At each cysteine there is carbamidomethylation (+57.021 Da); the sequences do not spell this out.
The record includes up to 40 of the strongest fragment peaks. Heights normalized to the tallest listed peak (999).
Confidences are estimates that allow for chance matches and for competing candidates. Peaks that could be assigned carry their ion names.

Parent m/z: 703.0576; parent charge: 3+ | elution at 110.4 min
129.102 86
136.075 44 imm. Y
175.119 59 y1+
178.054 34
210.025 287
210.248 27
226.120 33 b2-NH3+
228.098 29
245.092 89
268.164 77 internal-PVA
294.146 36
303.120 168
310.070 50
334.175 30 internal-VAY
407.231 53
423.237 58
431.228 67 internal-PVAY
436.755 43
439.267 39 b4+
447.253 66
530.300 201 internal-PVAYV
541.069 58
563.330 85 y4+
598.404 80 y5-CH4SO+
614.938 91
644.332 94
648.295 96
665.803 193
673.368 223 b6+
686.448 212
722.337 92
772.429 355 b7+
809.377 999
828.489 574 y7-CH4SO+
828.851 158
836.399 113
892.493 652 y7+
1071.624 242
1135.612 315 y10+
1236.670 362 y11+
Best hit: KNPVAYVVTGSVTEVLM[+15.9949]KR
ID confidence: 0.90
Chemical formula: C93H159N25O28S | Theoretical neutral mass: 2106.1507 Da | Precursor mass error: +0.1 ppm | Bond coverage: 8 of 18 | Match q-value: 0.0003 | Protein match: Phospholipid/glycerol acyltransferase domain-containing protein (CHLRE_05g248150v5, A0A2K3DS05) | Protein positions: 188-206 | Protein's organism: Chlamydomonas reinhardtii

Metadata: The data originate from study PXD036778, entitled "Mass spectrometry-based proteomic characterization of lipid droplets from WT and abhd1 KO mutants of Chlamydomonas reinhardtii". In terms of species, the sample is from Chlamydomonas reinhardtii. The protein sample was treated with trypsin for digestion. Measured on Q Exactive HF.